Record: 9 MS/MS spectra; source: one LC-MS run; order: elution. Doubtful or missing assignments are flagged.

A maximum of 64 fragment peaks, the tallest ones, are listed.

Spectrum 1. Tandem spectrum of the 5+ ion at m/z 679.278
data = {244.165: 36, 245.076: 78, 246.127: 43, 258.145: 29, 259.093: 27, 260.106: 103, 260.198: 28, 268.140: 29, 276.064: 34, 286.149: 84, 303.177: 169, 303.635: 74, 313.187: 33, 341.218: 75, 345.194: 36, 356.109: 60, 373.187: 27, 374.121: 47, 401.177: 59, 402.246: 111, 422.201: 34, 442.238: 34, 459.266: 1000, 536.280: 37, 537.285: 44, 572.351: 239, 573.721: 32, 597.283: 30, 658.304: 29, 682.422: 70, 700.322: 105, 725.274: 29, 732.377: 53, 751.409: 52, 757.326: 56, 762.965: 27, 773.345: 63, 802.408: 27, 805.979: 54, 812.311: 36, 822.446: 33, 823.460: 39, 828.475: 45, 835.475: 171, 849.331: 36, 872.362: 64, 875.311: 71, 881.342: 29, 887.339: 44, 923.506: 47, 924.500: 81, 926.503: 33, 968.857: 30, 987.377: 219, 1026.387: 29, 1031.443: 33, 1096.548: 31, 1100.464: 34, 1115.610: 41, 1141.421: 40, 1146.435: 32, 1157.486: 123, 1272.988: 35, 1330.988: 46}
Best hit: REDKEDEEDEEDDDVSHVDEEDC(+57.02)LGVQR picked at isotope +1 [0.99]
Modifications: carbamidomethylation on C23
Elemental formula: C132H203N39O64S
Species: Homo sapiens
Stretches of unproven order: R1-E2, K4-E5, E10-D14, V15-D19, Q27-R28
Peak assignments:
internal-ED: 245.08
internal-KE: 258.15
internal-EE: 259.09
b2-H2O: 268.14
internal-DC(+57.02): 276.06
b2: 286.15
y2: 303.18
internal-EDE-H2O: 356.11
a3: 373.19
internal-EDE: 374.12
b3: 401.18
y3: 402.25
y4-NH3: 442.24
y4: 459.27
y5: 572.35
b9++: 573.72
b5: 658.30
y6: 732.38
b19+++: 762.97
b6: 773.35
b20+++: 805.98
b14++: 875.31
b22+++: 887.34
b8: 1031.44
b9: 1146.44
b21++: 1272.99

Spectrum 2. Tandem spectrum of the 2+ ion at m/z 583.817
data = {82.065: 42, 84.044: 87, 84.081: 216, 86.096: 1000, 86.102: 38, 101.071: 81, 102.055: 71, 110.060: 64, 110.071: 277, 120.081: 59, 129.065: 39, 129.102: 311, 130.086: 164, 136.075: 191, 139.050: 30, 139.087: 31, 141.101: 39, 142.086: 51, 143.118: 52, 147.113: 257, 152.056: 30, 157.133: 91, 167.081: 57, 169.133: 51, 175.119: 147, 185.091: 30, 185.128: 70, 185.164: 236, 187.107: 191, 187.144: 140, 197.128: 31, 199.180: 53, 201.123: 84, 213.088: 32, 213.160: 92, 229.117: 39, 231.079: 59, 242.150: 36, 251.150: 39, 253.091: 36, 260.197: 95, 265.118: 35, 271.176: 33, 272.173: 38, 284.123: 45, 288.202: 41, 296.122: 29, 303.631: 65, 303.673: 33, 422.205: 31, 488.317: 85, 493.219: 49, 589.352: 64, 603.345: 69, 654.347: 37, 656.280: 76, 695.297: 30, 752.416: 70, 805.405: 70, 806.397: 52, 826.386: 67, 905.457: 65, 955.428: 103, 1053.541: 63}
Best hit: IDK(+58.01)YTEVLK [0.75]; alternatively another sequence or form [0.25]
Peak assignments:
E-H2O immonium: 84.04
K-NH3 immonium: 84.08
L/I immonium: 86.10
E immonium: 102.06
y1-H2O: 129.10
y1-NH3: 130.09
Y immonium: 136.08
y1: 147.11
a2: 201.12
b2: 229.12
y2: 260.20
y5: 589.35
y6: 752.42
y8: 1053.54

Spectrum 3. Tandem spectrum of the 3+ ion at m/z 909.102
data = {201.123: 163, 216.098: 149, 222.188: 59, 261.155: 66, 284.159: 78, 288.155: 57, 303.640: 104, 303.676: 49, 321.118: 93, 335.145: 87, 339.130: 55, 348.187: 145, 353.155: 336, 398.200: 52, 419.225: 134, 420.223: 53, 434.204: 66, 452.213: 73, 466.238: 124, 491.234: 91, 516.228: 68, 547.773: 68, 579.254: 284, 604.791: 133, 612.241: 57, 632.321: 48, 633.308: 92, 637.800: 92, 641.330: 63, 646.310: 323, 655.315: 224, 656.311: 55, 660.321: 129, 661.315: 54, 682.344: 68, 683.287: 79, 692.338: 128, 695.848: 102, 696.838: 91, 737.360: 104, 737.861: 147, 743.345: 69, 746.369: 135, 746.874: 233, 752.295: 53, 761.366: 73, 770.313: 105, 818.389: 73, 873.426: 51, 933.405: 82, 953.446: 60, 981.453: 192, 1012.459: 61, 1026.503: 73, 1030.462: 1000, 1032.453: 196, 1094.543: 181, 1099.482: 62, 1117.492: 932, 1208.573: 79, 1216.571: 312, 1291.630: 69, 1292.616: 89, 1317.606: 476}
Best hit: TNHIGHTGYLNTVTVSPD(-18.01)GSLC(+57.02)ASGGK [0.85]; alternatively TNHIGHTGYLNTVTVSPDGS(-18.01)LC(+57.02)ASGGK [0.05]
Too few site-determining ions to place the modification firmly.
Modifications: dehydration on D18 and carbamidomethylation on C22
Elemental formula: C115H181N35O40S
Species: Homo sapiens
Stretches of unproven order: T1-N2, G5-H6, D18-S20, G25-K27
Peak assignments for the first candidate:
internal-TV: 201.12
b2: 216.10
y3: 261.16
internal-VSP: 284.16
internal-TVS: 288.16
b3-H2O: 335.15
internal-SPD(-18.01)G: 339.13
y4: 348.19
b3: 353.16
y5: 419.23
internal-PD(-18.01)GSL: 452.21
b4: 466.24
b9++: 491.23
b10++: 547.77
y6: 579.25
b11++: 604.79
internal-PD(-18.01)GSLC(+57.02): 612.24
a6: 632.32
b12-H2O++: 646.31
b12++: 655.32
b6: 660.32
y7: 692.34
b13-H2O++: 695.85
b14-H2O++: 746.37
b14-H2O++ isotope: 746.87
b7: 761.37
b8: 818.39
y10: 933.41
b9: 981.45
y11-H2O: 1012.46
y11: 1030.46
b10: 1094.54
y12-H2O: 1099.48
y12: 1117.49
b11: 1208.57
y13: 1216.57
b12-H2O: 1291.63
y14: 1317.61

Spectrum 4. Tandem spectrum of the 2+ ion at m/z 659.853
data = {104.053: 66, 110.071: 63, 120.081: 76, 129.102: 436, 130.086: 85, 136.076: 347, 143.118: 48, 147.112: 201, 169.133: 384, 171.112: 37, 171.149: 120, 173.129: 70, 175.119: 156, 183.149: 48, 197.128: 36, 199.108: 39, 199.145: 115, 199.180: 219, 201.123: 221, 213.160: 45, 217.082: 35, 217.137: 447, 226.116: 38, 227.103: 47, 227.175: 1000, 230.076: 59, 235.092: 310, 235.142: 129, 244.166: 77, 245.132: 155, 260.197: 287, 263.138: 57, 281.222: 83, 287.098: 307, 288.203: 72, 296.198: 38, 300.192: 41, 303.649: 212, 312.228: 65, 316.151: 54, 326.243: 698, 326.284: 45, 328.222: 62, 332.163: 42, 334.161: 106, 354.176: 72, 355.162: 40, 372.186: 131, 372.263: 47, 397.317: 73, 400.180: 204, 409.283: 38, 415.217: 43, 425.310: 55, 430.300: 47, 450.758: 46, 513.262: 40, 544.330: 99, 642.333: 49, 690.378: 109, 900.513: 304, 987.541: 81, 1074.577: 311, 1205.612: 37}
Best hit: IMSSPLSK(+58.01)ELR [0.70]; alternatively another sequence or form [0.30]
Peak assignments:
M immonium: 104.05
y1: 175.12
a2: 217.14
b2: 245.13
y2: 288.20
b3: 332.16
y7++: 450.76
y5: 690.38
y7: 900.51
y8: 987.54
y9: 1074.58
y10: 1205.61

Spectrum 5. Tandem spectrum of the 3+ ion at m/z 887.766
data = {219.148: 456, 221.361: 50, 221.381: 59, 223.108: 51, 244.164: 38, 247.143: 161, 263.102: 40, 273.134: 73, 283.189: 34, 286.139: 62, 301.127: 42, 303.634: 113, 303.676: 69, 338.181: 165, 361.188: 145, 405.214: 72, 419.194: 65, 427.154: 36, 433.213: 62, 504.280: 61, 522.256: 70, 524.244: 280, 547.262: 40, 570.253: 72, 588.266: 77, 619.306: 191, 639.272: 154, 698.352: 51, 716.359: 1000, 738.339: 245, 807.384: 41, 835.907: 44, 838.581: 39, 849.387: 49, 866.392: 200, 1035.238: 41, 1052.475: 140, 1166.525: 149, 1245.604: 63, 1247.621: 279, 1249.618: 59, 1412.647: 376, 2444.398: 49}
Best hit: SKM(+15.99)AIQTQQSKFVNWQVDGEYR picked at isotope +2 [0.25]; alternatively SKM(+15.99)AIQTQ(+0.98)QSKFVNWQVDGEYR picked at isotope +1 [0.20]; alternatively SKM(+15.99)AIQTQQ(+0.98)SKFVNWQVDGEYR picked at isotope +1 [0.20]; alternatively SKM(+15.99)AIQ(+0.98)TQQSKFVNWQVDGEYR picked at isotope +1 [0.20]
The extra dalton could be deamidation or an isotope peak.
Species: Homo sapiens
Peak assignments for the first candidate:
y2: 338.18
internal-FVN: 361.19
y4: 524.24
internal-FVNW: 547.26
y5: 639.27
y6: 738.34
y7: 866.39
y8: 1052.48
y9: 1166.53
b11: 1247.62
y11: 1412.65

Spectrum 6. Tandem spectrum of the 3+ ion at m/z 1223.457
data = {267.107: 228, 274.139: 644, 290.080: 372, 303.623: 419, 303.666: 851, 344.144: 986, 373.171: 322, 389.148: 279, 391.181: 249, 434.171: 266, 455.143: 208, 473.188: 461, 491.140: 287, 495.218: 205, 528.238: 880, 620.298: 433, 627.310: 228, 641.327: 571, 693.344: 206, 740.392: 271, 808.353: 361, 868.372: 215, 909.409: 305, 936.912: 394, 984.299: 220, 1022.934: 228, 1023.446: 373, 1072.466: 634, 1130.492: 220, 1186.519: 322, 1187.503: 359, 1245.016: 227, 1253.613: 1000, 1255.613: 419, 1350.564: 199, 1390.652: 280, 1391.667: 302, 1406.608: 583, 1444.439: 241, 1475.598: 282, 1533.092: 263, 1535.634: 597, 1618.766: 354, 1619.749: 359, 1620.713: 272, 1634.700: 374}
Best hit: DLDEMDDDDDDDDVGDHDDDHPGMEVVLHEDK picked at isotope +1 [0.90]
Modifications: none
Elemental formula: C145H211N39O69S2
Species: Homo sapiens
Stretches of unproven order: D1-D3, M5-D10, G15-D16, P22-V26, E30-K32
Peak assignments:
internal-HE: 267.11
b3: 344.14
y3-H2O: 373.17
y3: 391.18
b4: 473.19
internal-DEMD: 491.14
internal-LHED: 495.22
y4: 528.24
y11++: 627.31
y5: 641.33
y6: 740.39
y15++: 868.37
y16++: 936.91
y18++: 1022.93
y19++: 1072.47
y21++: 1187.50
y22++: 1245.02
y11: 1253.61
y12: 1390.65
y12 isotope: 1391.67
y14: 1620.71

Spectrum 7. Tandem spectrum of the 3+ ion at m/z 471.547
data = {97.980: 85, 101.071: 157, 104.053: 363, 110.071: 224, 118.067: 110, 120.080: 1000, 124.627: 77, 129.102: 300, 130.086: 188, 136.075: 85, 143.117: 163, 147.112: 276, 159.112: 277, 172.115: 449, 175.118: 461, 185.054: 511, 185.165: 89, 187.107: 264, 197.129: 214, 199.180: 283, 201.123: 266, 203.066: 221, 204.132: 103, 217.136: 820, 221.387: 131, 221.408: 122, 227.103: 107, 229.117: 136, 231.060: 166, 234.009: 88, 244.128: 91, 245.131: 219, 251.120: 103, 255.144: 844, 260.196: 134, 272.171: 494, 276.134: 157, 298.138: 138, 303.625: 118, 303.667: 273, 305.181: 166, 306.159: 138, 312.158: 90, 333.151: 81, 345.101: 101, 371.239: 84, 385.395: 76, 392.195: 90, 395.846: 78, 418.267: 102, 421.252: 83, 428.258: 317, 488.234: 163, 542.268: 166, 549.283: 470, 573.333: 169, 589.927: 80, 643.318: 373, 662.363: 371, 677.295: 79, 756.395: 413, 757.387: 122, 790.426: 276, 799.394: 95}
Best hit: DDNMFQIGK(+58.01)MR [0.75]; alternatively another sequence or form [0.25]
Peak assignments:
Q immonium: 101.07
M immonium: 104.05
F immonium: 120.08
y1: 175.12
a2: 203.07
b2: 231.06
y2: 306.16
b3: 345.10
y4: 549.28
y5: 662.36
y6: 790.43

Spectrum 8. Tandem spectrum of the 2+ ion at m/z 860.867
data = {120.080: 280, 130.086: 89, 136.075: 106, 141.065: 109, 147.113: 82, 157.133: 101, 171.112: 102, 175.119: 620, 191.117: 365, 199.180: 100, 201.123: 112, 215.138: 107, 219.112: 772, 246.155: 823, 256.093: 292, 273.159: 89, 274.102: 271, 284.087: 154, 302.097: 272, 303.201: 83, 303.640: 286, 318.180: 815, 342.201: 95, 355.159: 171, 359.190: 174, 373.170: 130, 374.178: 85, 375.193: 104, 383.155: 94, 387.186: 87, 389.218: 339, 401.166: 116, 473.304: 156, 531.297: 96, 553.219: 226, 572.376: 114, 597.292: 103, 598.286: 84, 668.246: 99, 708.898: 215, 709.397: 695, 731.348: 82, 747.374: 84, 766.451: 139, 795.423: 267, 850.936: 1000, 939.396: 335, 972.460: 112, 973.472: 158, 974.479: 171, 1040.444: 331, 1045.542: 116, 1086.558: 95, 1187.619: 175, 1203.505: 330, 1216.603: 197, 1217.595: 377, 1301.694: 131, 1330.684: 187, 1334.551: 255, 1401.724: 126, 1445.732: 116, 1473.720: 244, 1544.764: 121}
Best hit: GTDIMYTGTLDC(+57.02)W(+31.99)R [0.90]
Modifications: carbamidomethylation on C12 and dioxidation on W13
Elemental formula: C72H109N19O26S2
Species: Homo sapiens
Stretches of unproven order: G1-D3, G8-L10, C12-W13
Peak assignments:
Y immonium: 136.08
b2-H2O: 141.07
y1: 175.12
b3-H2O: 256.09
b3: 274.10
a4: 359.19
b4: 387.19
y3: 553.22
y4: 668.25
y7: 939.40
y8: 1040.44
y9: 1203.51
y10: 1334.55

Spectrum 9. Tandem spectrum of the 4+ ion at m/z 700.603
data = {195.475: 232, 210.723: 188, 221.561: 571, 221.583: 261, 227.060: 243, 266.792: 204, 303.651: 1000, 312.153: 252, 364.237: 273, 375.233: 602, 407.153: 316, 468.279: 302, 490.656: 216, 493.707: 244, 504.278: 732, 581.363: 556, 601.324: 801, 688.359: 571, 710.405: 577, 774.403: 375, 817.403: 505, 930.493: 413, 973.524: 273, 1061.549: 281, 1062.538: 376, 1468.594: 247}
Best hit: unassigned

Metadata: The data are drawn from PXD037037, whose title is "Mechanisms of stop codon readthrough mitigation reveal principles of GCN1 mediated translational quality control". Organisms in this study: Caenorhabditis elegans and Homo sapiens. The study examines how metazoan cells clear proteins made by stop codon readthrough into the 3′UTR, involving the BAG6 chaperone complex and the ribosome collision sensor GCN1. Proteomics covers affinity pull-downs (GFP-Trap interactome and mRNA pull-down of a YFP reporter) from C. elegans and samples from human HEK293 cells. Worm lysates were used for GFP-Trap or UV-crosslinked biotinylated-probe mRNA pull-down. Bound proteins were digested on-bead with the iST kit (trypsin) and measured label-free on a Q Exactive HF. Proteolysis: trypsin. Acquired on Q Exactive HF with HCD.